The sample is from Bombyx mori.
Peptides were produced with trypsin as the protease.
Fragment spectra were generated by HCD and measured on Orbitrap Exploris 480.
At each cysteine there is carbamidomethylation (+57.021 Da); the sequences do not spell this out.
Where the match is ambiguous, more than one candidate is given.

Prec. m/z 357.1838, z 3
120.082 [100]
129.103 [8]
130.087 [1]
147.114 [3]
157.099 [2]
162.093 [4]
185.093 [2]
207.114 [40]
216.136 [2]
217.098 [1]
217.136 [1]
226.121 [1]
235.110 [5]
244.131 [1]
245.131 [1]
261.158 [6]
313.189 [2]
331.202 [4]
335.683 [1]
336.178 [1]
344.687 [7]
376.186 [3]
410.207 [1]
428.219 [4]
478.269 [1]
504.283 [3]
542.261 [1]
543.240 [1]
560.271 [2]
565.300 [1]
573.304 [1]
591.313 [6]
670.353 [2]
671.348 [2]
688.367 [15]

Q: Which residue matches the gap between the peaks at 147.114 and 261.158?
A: Delta = 114.044; match: asparagine (N) (residue mass 114.043).

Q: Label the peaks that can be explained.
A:
m/z 147.114: y1
m/z 261.158: y2
m/z 376.186: y3
m/z 504.283: y4
m/z 591.313: y5
m/z 688.367: y6
m/z 344.687: y6(2+)
m/z 235.110: b2
m/z 129.103: y1-H2O
m/z 130.087: y1-NH3
m/z 244.131: y2-NH3
m/z 573.304: y5-H2O
m/z 670.353: y6-H2O
m/z 335.683: y6-H2O(2+)
m/z 336.178: y6-NH3(2+)
m/z 217.098: b2-H2O
m/z 207.114: a2
m/z 157.099: internal PS-CO
m/z 185.093: internal PS
m/z 216.136: internal SK
m/z 217.136: internal FP-CO
m/z 245.131: internal FP
m/z 313.189: internal PSK
m/z 428.219: internal PSKD
m/z 542.261: internal PSKDN
m/z 120.082: imm F

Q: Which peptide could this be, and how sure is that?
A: FSFPSKDNK
ID confidence: 99%
Other possibilities: none in contention

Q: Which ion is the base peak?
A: m/z 120.082: imm F, the immonium ion of phenylalanine.